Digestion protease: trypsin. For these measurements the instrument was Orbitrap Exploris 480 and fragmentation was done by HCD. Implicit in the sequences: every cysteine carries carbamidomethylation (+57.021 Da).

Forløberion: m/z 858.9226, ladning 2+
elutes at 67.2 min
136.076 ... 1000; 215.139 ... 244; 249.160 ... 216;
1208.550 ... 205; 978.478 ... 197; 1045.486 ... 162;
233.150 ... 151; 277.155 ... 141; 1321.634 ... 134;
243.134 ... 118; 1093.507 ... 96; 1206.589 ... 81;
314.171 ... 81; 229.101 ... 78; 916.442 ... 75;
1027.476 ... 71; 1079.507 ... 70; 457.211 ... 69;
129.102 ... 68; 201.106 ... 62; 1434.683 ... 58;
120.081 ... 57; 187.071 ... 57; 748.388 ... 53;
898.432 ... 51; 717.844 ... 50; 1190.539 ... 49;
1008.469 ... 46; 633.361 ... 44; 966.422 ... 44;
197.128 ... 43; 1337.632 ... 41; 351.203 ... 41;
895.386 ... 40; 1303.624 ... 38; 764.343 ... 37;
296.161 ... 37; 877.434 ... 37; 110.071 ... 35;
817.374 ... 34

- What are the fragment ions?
  y2 (233.15) | b2 (243.13) | b3 (314.17) | b7 (817.37) | b8 (916.44) | b9 (1045.49) | b10 (1208.55) | b11 (1321.63) | b3-H2O (296.16) | b8-H2O (898.43) | b9-H2O (1027.48) | b10-H2O (1190.54) | b11-H2O (1303.62) | a2 (215.14) | int YL-CO (249.16) | int YL (277.16) | imm Y (136.08)

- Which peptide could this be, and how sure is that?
  ELAMEDKVEYLYIT
Assignment confidence: almost certain

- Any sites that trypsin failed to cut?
  Count: 1. Location: after K7.